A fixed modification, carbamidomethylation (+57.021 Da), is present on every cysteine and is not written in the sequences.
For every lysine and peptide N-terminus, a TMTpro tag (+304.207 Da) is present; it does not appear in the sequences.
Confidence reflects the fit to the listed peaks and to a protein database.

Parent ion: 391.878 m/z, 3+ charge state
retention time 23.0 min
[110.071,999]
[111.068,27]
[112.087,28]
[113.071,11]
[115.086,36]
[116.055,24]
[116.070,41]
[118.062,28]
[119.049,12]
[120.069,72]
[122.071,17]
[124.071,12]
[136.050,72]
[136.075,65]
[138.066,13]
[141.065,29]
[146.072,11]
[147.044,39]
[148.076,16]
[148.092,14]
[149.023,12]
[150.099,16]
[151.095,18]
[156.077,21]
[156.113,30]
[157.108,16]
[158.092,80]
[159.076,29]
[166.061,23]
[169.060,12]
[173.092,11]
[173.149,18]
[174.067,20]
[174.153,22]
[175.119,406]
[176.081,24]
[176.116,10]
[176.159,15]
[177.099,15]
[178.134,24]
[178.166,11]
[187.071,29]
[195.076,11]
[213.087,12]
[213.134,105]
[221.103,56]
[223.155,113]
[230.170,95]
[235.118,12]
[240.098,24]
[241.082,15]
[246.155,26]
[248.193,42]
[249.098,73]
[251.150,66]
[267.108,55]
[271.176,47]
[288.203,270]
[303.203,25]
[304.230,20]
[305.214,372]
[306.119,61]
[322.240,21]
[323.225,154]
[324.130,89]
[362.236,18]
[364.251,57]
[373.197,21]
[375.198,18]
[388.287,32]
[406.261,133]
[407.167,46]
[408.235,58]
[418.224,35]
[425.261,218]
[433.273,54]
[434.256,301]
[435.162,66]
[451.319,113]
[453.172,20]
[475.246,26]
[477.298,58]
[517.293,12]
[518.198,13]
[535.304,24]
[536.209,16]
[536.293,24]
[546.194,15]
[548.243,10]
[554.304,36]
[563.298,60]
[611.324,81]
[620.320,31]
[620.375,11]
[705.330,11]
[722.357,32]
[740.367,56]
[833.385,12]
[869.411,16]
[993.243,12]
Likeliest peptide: EEGEHIR [99%]
Modified residues: only the fixed ones; Monoisotopic mass: 1172.6110 Da; Protein: Nuclear pore complex protein Nup88 (Nup88, Q8CEC0); Residues: 732-738; Taxon: Mus musculus; Observed mass: 1172.612 Da
Identified fragments: 175.12 y1; 288.20 y2; 425.26 y3; 213.13 y3 2+; 554.30 y4; 611.32 y5; 740.37 y6; 434.26 b1; 563.30 b2; 620.32 b3; 157.11 y1-H2O; 158.09 y1-NH3; 271.18 y2-NH3; 408.24 y3-NH3; 536.29 y4-H2O; 722.36 y6-H2O; 406.26 a1; 535.30 a2; 159.08 int EG-CO; 169.06 int EG-H2O; 187.07 int EG; 223.16 int HI-CO; 249.10 int EH-H2O; 251.15 int HI; 267.11 int EH; 306.12 int GEH-H2O; 324.13 int GEH; 453.17 int EGEH; 110.07 Imm-H; 112.09 Imm-R-NH3; 305.21 whole tag

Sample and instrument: The material is from Mus musculus. Experimental condition: material: chondrocytes; extract: total protein (unenriched); fraction: 02. Protein cleavage by trypsin. What were the spectra measured on? Orbitrap Fusion Lumos.